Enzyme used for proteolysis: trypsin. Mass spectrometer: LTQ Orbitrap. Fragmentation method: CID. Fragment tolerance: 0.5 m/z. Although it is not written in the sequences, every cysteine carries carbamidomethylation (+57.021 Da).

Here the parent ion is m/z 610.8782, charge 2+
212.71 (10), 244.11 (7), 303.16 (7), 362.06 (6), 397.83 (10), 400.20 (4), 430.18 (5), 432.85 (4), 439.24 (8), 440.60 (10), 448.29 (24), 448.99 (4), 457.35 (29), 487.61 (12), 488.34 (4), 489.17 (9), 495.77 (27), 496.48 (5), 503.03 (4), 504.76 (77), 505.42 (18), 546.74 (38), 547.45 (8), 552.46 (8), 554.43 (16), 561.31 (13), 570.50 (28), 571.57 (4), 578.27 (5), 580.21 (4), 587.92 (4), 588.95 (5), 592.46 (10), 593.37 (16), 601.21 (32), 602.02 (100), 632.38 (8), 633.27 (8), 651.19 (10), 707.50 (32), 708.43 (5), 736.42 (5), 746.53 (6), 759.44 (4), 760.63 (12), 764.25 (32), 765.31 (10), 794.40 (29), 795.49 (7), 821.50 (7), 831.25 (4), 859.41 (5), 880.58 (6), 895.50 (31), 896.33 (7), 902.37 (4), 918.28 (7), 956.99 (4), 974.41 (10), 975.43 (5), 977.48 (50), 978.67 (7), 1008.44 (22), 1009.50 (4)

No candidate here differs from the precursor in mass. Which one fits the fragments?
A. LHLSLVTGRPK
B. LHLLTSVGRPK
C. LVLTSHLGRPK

LVLTSHLGRPK, option C.

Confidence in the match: confident
Fragment annotation:
244.11: y2
400.20: y3
457.35: y4
570.50: y5
707.50: y6
794.40: y7
397.83: y7(2+)
895.50: y8
448.29: y8(2+)
1008.44: y9
504.76: y9(2+)
554.43: y10(2+)
651.19: b6
764.25: b7
821.50: b8
977.48: b9
633.27: b6-H2O
746.53: b7-H2O
736.42: a7
602.02: precursor-H2O(2+)
571.57: y5 M+1
708.43: y6 M+1
765.31: b7 M+1
795.49: y7 M+1
896.33: y8 M+1
978.67: b9 M+1
1009.50: y9 M+1